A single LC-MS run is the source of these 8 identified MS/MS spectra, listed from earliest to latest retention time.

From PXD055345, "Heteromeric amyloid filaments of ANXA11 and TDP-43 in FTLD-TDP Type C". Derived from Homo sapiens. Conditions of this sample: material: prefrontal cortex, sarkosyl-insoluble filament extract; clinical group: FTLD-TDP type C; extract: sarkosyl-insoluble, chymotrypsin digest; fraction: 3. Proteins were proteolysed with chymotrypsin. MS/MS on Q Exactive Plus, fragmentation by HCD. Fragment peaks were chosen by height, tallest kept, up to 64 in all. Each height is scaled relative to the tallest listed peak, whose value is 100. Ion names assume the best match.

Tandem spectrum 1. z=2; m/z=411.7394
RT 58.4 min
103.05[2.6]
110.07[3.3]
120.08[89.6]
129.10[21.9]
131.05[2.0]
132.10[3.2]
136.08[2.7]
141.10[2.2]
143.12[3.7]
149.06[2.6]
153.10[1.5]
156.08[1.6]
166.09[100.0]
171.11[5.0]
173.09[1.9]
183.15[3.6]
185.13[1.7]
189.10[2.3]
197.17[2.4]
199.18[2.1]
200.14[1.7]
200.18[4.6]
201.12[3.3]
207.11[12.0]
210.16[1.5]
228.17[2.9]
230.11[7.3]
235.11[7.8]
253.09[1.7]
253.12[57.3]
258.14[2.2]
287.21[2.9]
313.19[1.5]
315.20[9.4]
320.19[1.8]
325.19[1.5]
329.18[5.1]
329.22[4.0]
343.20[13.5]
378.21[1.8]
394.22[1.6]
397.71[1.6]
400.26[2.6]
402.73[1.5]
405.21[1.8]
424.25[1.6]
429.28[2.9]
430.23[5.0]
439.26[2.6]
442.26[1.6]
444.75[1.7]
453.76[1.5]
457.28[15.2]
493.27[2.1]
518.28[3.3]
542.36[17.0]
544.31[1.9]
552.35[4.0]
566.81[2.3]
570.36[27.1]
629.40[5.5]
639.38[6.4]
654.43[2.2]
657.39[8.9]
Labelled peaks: {"166.09": "y1", "120.08": "Imm-F", "253.12": "y2", "570.36": "b6", "542.36": "a6", "457.28": "b5", "343.20": "int. TAGI", "657.39": "b7", "235.11": "y2-H2O", "230.11": "int. TAG", "639.38": "b7-H2O", "629.40": "a7", "329.18": "int. VTAG", "171.11": "int. GI", "200.18": "a2", "552.35": "b6-H2O", "329.22": "b3", "143.12": "int. GI-CO", "201.12": "int. VT", "429.28": "a5", "228.17": "b2", "439.26": "b5-H2O", "400.26": "b4", "258.14": "int. GIS", "173.09": "int. TA", "405.21": "y4-H2O", "320.19": "b7-H2O^2", "402.73": "p-H2O^2", "210.16": "b2-H2O"}
Possible sequences:
* KVTAGISF	firm
Mods: none; Theoretical neutral mass: 821.4647 Da; Mass error: -0.6 ppm

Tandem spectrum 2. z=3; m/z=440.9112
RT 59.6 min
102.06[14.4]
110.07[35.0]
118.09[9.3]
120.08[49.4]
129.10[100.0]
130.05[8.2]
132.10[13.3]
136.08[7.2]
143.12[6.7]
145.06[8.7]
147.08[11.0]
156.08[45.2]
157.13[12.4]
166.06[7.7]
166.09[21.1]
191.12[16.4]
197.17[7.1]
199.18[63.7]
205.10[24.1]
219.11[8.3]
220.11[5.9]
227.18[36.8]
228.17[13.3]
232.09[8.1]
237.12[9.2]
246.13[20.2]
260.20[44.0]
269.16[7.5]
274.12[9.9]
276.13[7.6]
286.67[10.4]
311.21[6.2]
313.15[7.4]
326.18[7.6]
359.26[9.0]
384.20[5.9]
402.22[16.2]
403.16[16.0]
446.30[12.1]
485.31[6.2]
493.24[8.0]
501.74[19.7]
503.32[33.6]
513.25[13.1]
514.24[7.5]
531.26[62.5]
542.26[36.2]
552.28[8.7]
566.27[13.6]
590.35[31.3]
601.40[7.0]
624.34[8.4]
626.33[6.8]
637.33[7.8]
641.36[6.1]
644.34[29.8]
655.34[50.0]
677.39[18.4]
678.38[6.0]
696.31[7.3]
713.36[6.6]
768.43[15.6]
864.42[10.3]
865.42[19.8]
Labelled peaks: {"531.26": "b4", "260.20": "y2", "503.32": "y5", "590.35": "y6", "644.34": "b5", "677.39": "y7", "402.22": "b3", "403.16": "int. C(cam)IE", "102.06": "Imm-E", "132.10": "y1", "513.25": "b4-H2O", "446.30": "y4", "286.67": "y6-H2O^2", "359.26": "y3", "232.09": "int. SSG", "514.24": "b4-NH3", "626.33": "b5-H2O", "713.36": "b6-H2O", "485.31": "y5-H2O", "384.20": "b3-H2O"}
Possible sequences:
* KC(cam)IELSSGSVKL	firm
Mods: carbamidomethylation on C2; Theoretical neutral mass: 1319.7119 Da; Mass error: -0.1 ppm; Protein match: Sodium/potassium-transporting ATPase subunit alpha-3 (ATP1A3, P13637)

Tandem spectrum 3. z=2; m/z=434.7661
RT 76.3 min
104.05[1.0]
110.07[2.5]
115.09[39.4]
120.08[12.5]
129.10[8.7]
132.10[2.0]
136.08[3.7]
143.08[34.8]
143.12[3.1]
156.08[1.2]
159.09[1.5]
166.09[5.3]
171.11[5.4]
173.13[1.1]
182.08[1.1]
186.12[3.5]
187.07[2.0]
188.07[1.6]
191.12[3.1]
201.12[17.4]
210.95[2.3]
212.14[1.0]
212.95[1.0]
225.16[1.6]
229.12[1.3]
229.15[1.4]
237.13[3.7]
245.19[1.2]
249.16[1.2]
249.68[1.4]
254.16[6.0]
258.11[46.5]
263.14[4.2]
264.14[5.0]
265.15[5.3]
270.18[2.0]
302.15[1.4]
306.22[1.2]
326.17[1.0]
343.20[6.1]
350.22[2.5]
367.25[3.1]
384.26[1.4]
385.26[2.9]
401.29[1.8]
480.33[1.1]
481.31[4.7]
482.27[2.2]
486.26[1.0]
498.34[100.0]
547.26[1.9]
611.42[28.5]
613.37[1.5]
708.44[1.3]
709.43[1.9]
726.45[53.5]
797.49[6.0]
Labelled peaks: {"498.34": "y4", "726.45": "y6", "258.11": "b3", "115.09": "a2", "143.08": "b2", "611.42": "y5", "201.12": "int. DI-CO", "254.16": "int. PR", "797.49": "y7", "481.31": "y4-NH3", "367.25": "int. IPR", "482.27": "int. DIPR", "132.10": "y1", "187.07": "int. AD", "709.43": "y6-NH3", "401.29": "y3", "384.26": "y3-NH3", "249.68": "y4^2", "229.12": "int. DI", "708.44": "y6-H2O", "306.22": "y5^2", "245.19": "y2", "480.33": "y4-H2O", "326.17": "int. DIP"}
Possible sequences:
* AADIPRIL	firm
Mods: none; Theoretical neutral mass: 867.5178 Da; Mass error: -0.2 ppm; Protein match: AP-2 complex subunit alpha-1 (AP2A1, O95782)

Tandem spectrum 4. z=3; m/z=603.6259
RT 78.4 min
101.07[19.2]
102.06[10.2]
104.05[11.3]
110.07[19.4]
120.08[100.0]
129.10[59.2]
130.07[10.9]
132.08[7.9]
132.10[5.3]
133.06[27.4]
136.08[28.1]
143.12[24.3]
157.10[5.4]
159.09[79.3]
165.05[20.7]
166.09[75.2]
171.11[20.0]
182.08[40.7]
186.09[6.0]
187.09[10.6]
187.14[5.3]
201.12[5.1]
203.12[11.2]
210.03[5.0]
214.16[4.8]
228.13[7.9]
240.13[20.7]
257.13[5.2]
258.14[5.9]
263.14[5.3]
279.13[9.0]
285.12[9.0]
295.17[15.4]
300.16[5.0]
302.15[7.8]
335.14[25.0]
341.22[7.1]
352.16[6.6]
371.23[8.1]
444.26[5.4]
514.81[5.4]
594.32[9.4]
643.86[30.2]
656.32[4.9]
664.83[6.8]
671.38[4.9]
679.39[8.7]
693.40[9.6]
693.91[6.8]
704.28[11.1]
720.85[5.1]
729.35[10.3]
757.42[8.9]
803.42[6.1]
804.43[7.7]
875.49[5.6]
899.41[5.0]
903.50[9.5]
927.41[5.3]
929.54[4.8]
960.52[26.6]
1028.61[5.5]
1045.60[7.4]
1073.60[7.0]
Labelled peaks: {"120.08": "Imm-F", "159.09": "Imm-W", "166.09": "y1", "240.13": "b2-H2O", "101.07": "Imm-Q", "104.05": "Imm-M", "729.35": "b13^2", "102.06": "a1", "371.23": "b3", "664.83": "b12^2", "352.16": "y2", "258.14": "b2", "720.85": "b13-NH3^2", "656.32": "b12-NH3^2"}
Possible sequences:
* EKLAAKNMQNAEEWF	good
Mods: none; Theoretical neutral mass: 1807.8563 Da; Mass error: -0.2 ppm; Protein match: Neurofilament light polypeptide (NEFL, P07196)

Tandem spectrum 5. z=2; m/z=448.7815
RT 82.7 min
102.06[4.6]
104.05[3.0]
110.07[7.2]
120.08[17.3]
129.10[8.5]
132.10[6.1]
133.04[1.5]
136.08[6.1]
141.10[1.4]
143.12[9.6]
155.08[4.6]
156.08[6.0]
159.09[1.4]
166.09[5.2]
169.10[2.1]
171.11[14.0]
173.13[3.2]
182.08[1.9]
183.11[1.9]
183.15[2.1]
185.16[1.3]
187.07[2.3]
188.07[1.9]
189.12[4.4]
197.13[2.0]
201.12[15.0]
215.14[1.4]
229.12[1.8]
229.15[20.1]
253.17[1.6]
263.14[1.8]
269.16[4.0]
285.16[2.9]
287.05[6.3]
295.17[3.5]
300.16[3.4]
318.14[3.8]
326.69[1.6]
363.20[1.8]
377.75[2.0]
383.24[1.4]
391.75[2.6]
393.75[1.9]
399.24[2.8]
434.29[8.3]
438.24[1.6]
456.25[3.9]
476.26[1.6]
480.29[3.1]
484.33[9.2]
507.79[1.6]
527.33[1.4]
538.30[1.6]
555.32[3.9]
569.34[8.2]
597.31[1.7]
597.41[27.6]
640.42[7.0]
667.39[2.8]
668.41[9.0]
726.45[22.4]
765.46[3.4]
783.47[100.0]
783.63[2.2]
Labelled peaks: {"783.47": "y7", "597.41": "y5", "726.45": "y6", "229.15": "y2", "171.11": "b2", "143.12": "a2", "484.33": "y4", "668.41": "b6", "569.34": "b5", "640.42": "a6", "132.10": "y1", "102.06": "Imm-E", "456.25": "int. GEIR", "765.46": "b7", "300.16": "b3", "187.07": "int. GE", "197.13": "int. VP"}
Possible sequences:
* IGEIRVPL	firm
Mods: none; Theoretical neutral mass: 895.5491 Da; Mass error: -0.7 ppm; Protein match: Double C2-like domain-containing protein alpha (DOC2A, Q14183)

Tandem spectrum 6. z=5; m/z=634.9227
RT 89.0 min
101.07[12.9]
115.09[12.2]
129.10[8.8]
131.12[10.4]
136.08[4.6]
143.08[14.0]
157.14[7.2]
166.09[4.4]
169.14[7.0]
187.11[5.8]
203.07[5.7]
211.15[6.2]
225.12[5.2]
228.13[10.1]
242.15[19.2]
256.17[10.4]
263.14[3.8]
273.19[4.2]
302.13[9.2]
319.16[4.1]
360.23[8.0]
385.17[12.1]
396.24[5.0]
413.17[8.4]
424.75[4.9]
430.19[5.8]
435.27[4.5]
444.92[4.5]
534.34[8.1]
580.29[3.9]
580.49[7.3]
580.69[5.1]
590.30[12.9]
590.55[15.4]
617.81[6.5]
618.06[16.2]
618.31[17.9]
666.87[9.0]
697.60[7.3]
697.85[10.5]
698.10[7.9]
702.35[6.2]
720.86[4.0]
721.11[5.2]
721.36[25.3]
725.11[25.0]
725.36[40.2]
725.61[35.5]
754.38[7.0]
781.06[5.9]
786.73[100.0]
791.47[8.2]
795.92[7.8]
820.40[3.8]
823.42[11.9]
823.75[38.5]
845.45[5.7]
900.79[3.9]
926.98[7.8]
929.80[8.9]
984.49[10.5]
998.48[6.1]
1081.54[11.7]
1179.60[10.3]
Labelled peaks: {"786.73": "y20^3", "721.36": "y18^3", "242.15": "int. LQ", "1081.54": "y18^2", "984.49": "y16^2", "256.17": "b3", "1179.60": "y20^2", "228.13": "int. VQ", "302.13": "int. SDV", "666.87": "y11^2", "929.80": "y24^3", "534.34": "y4", "360.23": "y6^2", "795.92": "y13^2", "926.98": "y15^2", "754.38": "y19^3", "702.35": "y17^3", "430.19": "int. QSDV", "845.45": "y14^2", "424.75": "y7^2", "435.27": "y3", "444.92": "y11^3", "900.79": "y23^3", "263.14": "int. YV"}
Possible sequences:
* AALQSDVQPVGHDYVEEVRNDEGKVIRF	firm
Mods: none; Theoretical neutral mass: 3169.5792 Da; Mass error: -0.7 ppm; Protein match: Zinc finger RNA-binding protein (ZFR, Q96KR1)

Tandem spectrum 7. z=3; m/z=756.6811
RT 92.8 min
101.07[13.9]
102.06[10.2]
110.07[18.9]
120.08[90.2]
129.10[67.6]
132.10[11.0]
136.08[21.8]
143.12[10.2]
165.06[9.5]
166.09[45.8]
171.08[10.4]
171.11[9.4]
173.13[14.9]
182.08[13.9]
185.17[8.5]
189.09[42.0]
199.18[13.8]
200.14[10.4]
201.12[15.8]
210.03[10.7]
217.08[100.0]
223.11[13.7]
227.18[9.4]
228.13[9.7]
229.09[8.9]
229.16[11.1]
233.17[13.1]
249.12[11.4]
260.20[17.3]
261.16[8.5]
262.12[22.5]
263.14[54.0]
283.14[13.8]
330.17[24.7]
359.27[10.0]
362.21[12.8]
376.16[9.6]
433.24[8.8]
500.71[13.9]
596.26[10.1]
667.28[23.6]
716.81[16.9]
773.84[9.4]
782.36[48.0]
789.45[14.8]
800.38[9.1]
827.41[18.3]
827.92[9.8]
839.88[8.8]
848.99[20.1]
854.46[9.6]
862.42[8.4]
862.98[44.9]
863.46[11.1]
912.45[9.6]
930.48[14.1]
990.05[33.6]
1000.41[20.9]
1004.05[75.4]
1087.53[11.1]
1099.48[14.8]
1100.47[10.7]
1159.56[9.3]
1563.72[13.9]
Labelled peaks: {"217.08": "b2", "120.08": "Imm-F", "782.36": "y12^2", "189.09": "a2", "330.17": "b3", "110.07": "Imm-H", "1563.72": "y12", "132.10": "y1", "102.06": "Imm-E", "359.27": "y3", "376.16": "int. FNN", "1159.56": "y9"}
Possible sequences:
* SEIFNNPC(cam)FEEEEHFKVL	good
Mods: carbamidomethylation on C8; Theoretical neutral mass: 2267.0205 Da; Mass error: +0.4 ppm; Protein match: Presequence protease, mitochondrial (PITRM1, Q5JRX3)

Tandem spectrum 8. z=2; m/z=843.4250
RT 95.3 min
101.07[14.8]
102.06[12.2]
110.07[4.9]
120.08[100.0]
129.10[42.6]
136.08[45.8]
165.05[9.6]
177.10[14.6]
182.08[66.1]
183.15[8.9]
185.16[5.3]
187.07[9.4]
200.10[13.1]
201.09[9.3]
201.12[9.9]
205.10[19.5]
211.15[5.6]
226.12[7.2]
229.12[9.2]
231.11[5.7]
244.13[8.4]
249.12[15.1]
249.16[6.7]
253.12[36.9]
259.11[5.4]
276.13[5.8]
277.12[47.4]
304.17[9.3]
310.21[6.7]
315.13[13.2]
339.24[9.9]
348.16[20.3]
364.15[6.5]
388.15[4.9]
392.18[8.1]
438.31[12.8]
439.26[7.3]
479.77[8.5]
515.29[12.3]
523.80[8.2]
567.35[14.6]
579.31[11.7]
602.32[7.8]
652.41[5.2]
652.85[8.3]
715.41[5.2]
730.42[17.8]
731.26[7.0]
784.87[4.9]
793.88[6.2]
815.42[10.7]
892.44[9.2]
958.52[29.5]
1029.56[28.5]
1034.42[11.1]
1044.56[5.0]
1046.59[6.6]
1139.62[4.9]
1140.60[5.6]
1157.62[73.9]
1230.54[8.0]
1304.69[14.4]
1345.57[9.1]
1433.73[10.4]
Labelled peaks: {"120.08": "Imm-F", "1157.62": "b10", "182.08": "y1", "277.12": "int. FE", "136.08": "Imm-Y", "253.12": "y2", "958.52": "b8", "1029.56": "b9", "348.16": "int. FEA", "730.42": "b6", "249.12": "int. FE-CO", "101.07": "Imm-Q", "567.35": "b5", "1304.69": "b11", "315.13": "int. DAQ", "200.10": "int. AQ", "438.31": "b4", "515.29": "b9^2", "102.06": "Imm-E", "579.31": "b10^2", "1433.73": "b12", "201.12": "int. VE-CO", "339.24": "b3", "187.07": "int. DA", "201.09": "int. EA", "229.12": "int. VE", "183.15": "int. PI-CO", "479.77": "b8^2", "652.85": "b11^2", "392.18": "int. VEY", "1230.54": "y10-H2O", "602.32": "int. PIVEY", "439.26": "int. PIVE", "310.21": "int. PIV", "364.15": "y3-H2O", "276.13": "int. QF", "211.15": "int. PI", "1140.60": "b10-NH3", "259.11": "int. FE-H2O", "715.41": "int. PIVEYI", "1139.62": "b10-H2O"}
Possible sequences:
* KPIVEYIDAQFEAY	firm
Mods: none; Theoretical neutral mass: 1684.8348 Da; Mass error: +0.4 ppm; Protein match: Septin-11 (SEPTIN11, Q9NVA2)